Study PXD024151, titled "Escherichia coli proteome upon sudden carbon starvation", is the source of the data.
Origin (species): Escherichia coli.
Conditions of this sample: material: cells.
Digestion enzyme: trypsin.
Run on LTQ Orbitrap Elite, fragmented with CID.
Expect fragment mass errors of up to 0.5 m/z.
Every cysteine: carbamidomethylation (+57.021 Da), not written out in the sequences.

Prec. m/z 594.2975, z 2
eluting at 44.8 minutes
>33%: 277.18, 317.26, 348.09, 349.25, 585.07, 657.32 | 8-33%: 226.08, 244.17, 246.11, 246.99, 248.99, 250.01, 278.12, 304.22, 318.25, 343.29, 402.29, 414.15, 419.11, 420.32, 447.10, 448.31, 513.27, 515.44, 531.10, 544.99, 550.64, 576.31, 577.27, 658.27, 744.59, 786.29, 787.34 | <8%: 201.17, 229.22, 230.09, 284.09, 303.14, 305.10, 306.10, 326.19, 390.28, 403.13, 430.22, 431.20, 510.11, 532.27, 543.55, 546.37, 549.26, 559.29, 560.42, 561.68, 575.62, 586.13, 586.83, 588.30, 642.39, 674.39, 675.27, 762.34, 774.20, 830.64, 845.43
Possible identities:
- SADKEGWAPAR	99%
Chemical formula: C51H78N16O17; Error: +6.2 ppm; Share of listed intensity explained: 32%; Cleavages seen: 8 of 10; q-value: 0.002; Protein: tRNA uridine 5-carboxymethylaminomethyl modification enzyme MnmG (mnmG, P0A6U3); Location: 395-405; Species: Escherichia coli; Observed mass: 1186.580 Da; Termini: one end was not made by the enzyme; Order not shown by the fragments: D3-K4, A10-R11
Peaks accounted for:
mz,ion
246.11,y2
326.19,y3-17
343.29,y3
414.15,y4
515.44,y9^2
531.10,b5
532.27,b5 isotope
550.64,y10^2
585.07,precursor-18^2
588.30,b6
657.32,y6
658.27,y6 isotope
774.20,b7
786.29,y7
787.34,y7 isotope
845.43,b8